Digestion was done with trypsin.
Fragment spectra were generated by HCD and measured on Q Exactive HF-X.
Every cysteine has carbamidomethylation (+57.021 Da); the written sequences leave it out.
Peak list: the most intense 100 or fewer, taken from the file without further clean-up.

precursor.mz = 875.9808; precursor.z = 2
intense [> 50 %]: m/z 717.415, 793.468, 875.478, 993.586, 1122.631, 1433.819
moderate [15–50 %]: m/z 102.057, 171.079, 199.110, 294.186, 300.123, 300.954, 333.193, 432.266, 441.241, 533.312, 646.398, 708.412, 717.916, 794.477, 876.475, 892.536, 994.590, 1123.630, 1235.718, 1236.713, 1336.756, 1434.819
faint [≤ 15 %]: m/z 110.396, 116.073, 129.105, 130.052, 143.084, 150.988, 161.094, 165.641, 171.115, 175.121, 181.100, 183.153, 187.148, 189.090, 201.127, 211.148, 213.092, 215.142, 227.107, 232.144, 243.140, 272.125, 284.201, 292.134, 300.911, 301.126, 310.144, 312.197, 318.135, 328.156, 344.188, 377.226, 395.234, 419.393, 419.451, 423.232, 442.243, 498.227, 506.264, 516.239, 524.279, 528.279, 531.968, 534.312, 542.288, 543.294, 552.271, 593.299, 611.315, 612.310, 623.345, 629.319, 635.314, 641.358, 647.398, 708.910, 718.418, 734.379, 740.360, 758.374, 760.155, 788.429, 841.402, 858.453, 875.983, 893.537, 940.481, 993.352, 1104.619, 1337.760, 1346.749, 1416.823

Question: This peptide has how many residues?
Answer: Length: 16 residues.

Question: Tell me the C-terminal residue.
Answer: R, arginine.

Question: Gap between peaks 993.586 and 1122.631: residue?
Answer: Observed 129.045, residue mass 129.043, matched to glutamate (E).

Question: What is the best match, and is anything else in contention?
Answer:
1. STEPTLETVFLTVTGR [99%]

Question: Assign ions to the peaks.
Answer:
ion	m/z
imm. E	102.057
a2	161.094
b2-H2O	171.079
internal-PT-CO	171.115
y1	175.121
internal-PT-H2O	181.100
internal-TL-CO	187.148
b2	189.090
internal-PT	199.110
internal-TV	201.127
internal-TL	215.142
internal-EP	227.107
y2	232.144
internal-LE	243.140
internal-PTL-H2O	294.186
b3-H2O	300.123
b3-H2O isotope	301.126
internal-TEP-H2O	310.144
internal-PTL	312.197
b3	318.135
internal-TEP	328.156
y3	333.193
internal-TLE	344.188
y4	432.266
internal-EPTL	441.241
internal-EPTL isotope	442.243
b5-H2O	498.227
b5	516.239
y5	533.312
y5 isotope	534.312
internal-PTLET	542.288
internal-PTLET isotope	543.294
b6-H2O	611.315
b6	629.319
internal-PTLETV	641.358
y6	646.398
y6 isotope	647.398
y13-H2O(2+)	708.412
y13-H2O(2+) isotope	708.910
y13(2+)	717.415
y13(2+) isotope	717.916
y13(2+) 2nd isotope	718.418
b7-H2O	740.360
b7	758.374
y7	793.468
y7 isotope	794.477
b8-H2O	841.402
prec(2+)	875.983
y8	892.536
y8 isotope	893.537
b9-H2O	940.481
y9	993.586
y9 isotope	994.590
y10-H2O	1104.619
y10	1122.631
y10 isotope	1123.630
y11	1235.718
y11 isotope	1236.713
y12	1336.756
y12 isotope	1337.760
y13	1433.819
y13 isotope	1434.819

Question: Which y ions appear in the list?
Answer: y1, y2, y3, y4, y5, y6, y7, y8, y9, y10, y11, y12 and y13.

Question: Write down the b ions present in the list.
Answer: b2, b3, b5, b6 and b7.

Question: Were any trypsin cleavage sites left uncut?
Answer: No missed sites.